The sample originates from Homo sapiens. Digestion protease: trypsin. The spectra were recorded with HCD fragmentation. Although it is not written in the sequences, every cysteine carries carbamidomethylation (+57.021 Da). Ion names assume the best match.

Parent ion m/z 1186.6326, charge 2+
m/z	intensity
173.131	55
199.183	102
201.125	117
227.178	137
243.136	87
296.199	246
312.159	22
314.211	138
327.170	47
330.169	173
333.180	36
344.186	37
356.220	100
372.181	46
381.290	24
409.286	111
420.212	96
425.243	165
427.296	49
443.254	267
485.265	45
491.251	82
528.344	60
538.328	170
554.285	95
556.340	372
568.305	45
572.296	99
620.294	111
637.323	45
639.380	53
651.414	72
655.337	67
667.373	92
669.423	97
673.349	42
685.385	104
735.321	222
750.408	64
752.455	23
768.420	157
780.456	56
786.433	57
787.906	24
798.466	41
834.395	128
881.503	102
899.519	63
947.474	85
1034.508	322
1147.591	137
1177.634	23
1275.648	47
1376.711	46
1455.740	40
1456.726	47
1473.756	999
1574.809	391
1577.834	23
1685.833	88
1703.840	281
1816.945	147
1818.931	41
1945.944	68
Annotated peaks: 333.180 [y3] | 420.212 [y4] | 491.251 [y5] | 620.294 [y6] | 735.321 [y7] | 834.395 [y8] | 947.474 [y9] | 1034.508 [y10] | 1147.591 [y11] | 1275.648 [y12] | 1376.711 [y13] | 1473.756 [y14] | 1574.809 [y15] | 787.906 [y15++] | 1703.840 [y16] | 1816.945 [y17] | 227.178 [b2] | 314.211 [b3] | 427.296 [b4] | 556.340 [b5] | 669.423 [b6] | 798.466 [b7] | 899.519 [b8] | 1455.740 [y14-H2O] | 1456.726 [y14-NH3] | 1685.833 [y16-H2O] | 296.199 [b3-H2O] | 409.286 [b4-H2O] | 538.328 [b5-H2O] | 651.414 [b6-H2O] | 780.456 [b7-H2O] | 881.503 [b8-H2O] | 199.183 [a2] | 528.344 [a5] | 1177.634 [precursor-H2O++] | 173.131 [internal IS-CO] | 201.125 [internal IS] | 243.136 [internal IE] | 312.159 [internal SIE-H2O] | 327.170 [internal PTQ] | 330.169 [internal SIE] | 344.186 [internal IET] | 356.220 [internal IEI] | 372.181 [internal EIE] | 443.254 [internal ISIE] | 485.265 [internal IEIE]
Potential peptides:
1. IISIEIETPTQISLVDEASGEK: 99%
PTMs: none | Monoisotopic mass: 2371.2370 Da | Precursor mass error: +5.7 ppm | Backbone bonds with an ion: 18 of 21 | From protein: Protein artemis (DCLRE1C, Q96SD1) | Precursor neutral mass: 2371.251 Da | Order not shown by the fragments: G20-K22